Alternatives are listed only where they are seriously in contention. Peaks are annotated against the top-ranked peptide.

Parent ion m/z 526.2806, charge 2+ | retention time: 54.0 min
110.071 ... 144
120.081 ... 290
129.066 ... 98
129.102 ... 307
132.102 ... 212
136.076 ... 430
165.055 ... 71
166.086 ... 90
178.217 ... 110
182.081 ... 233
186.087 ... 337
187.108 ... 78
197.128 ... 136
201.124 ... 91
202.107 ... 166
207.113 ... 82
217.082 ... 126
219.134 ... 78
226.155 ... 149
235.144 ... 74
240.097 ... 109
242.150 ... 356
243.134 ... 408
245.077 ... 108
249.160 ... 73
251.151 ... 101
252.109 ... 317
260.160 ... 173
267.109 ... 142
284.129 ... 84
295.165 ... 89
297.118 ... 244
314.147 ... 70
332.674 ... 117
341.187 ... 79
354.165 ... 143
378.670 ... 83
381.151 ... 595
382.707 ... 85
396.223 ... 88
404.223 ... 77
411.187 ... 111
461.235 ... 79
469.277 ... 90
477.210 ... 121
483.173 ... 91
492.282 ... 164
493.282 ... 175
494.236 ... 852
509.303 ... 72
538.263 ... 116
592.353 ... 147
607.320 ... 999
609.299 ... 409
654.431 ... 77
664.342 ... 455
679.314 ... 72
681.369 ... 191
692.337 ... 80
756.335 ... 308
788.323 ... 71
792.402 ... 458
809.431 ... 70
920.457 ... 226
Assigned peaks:
y1	132.102
y2	260.160
b2	252.109
b3	381.151
b4	494.236
b5	607.320
b6	664.342
b6^2+	332.674
b7	792.402
b8	920.457
y2-18	242.150
y2-17	243.134
b4-17	477.210
internal GQ	186.087
internal HE	267.109
internal GQQ	314.147
imm H	110.071
Top hit: NHEILGQQI
ID confidence: confident, 99%
Competing matches: none close
Molecular formula: C45H74N14O15; Calculated monoisotopic mass: 1050.5458 Da; Share of listed intensity explained: 49%; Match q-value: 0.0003; Organism: Homo sapiens; Measured neutral mass: 1050.547 Da; Residues the ladder does not order: N1-H2

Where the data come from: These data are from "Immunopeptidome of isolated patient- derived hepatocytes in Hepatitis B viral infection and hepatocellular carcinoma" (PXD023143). The specimen is from Homo sapiens. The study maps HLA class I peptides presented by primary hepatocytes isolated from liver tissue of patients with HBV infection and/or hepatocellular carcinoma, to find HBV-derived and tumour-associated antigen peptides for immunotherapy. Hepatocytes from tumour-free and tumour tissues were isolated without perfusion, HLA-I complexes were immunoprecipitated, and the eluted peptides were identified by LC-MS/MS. Sample preparation did not include digestion with a protease. Instrument: Orbitrap Fusion Lumos; fragmentation: HCD.